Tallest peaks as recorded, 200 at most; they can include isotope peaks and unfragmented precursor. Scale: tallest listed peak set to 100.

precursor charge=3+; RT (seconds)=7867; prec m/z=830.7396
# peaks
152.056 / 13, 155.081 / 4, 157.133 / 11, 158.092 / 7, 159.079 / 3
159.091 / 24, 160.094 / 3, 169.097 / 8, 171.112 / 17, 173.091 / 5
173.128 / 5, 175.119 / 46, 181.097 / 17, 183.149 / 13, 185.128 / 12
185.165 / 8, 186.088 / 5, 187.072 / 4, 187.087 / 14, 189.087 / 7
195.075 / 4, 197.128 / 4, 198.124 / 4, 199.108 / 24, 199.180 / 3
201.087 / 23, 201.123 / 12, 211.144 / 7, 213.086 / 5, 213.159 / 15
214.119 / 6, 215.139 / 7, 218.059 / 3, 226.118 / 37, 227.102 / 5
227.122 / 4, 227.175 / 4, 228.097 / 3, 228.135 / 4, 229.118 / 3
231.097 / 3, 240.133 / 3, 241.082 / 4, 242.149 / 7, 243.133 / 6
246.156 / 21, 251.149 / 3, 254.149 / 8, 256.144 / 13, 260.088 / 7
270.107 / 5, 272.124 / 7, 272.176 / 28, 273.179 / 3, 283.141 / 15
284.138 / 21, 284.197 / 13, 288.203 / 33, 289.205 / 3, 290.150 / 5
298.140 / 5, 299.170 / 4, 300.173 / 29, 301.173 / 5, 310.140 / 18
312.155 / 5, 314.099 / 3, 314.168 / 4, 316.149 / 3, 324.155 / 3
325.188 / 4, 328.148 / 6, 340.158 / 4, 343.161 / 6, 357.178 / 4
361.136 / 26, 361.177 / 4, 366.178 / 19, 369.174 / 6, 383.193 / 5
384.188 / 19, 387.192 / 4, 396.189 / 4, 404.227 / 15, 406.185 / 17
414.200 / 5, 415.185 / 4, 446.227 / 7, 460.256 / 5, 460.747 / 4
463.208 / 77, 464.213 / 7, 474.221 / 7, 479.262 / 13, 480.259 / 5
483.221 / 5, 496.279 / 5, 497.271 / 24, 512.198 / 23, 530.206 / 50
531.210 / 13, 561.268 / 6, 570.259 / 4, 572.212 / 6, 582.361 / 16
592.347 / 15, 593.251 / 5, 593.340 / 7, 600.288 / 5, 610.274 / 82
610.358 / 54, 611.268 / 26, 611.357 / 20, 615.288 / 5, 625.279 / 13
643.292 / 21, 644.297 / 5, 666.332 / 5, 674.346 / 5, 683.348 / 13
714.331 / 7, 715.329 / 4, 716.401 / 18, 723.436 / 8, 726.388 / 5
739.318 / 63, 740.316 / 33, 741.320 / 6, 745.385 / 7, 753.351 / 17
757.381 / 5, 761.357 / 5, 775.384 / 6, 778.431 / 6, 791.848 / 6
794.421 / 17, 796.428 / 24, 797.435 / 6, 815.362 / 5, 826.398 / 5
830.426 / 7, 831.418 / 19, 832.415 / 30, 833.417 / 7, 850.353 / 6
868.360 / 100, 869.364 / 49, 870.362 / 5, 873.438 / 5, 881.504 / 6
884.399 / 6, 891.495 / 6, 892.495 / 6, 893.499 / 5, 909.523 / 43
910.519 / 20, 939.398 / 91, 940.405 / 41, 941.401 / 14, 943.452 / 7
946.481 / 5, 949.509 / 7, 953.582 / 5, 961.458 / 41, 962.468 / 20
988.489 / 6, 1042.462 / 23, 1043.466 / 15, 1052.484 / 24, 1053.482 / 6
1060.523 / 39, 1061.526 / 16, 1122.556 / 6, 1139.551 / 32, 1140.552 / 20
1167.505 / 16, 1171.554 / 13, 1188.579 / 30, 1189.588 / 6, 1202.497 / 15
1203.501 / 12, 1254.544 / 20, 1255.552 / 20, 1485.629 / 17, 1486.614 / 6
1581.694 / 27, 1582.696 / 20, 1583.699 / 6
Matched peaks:
mz,ion
158.092,y1-NH3
159.091,imm W
160.094,imm W 13C
175.119,y1
246.156,y2
272.176,a2
273.179,a2 13C
283.141,PQG internal
298.140,SDL-H2O internal
300.173,b2
301.173,b2 13C
310.140,PTE-H2O internal
314.168,LAE internal
316.149,SDL internal
328.148,PTE internal
384.188,PQGT internal
406.185,y3
415.185,PTES internal
463.208,y4
464.213,y4 13C
497.271,PQGTL internal
530.206,PTESD internal
531.210,PTESD internal 13C
593.251,y5-NH3
610.274,y5
610.358,PQGTLL internal
611.357,PQGTLL internal 13C
643.292,PTESDL internal
644.297,PTESDL internal 13C
666.332,b6-NH3
683.348,b6
739.318,y6
740.316,y6 13C
741.320,y6 13C2
778.431,b7-H2O
796.428,b7
797.435,b7 13C
850.353,y7-H2O
868.360,y7
869.364,y7 13C
870.362,y7 13C2
891.495,b8-H2O
892.495,b8-NH3
893.499,b8-NH3 13C
909.523,b8
910.519,b8 13C
939.398,y8
940.405,y8 13C
941.401,y8 13C2
1052.484,y9
1053.482,y9 13C
1167.505,y10
1254.544,y11
1255.552,y11 13C
1581.694,y14
1582.696,y14 13C
1583.699,y14 13C2
Call: IWPQGTLLPTESDLAEEFGC[+57.0215]AR (confident)
Precursor error: +2.9 ppm | Intensity explained: 50% | Cleavages seen: 15 of 21 | Protein's organism: Ruegeria pomeroyi | Order not fixed by the main ion series: I1-W2, P3-T6, P9-E11

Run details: The study covers Alteromonas macleodii and Ruegeria pomeroyi DSS-3. The sample: strain: DSS-3; material: cells; medium: glucose + acetate. Protein digestion was performed with trypsin. Data acquired on Orbitrap Fusion.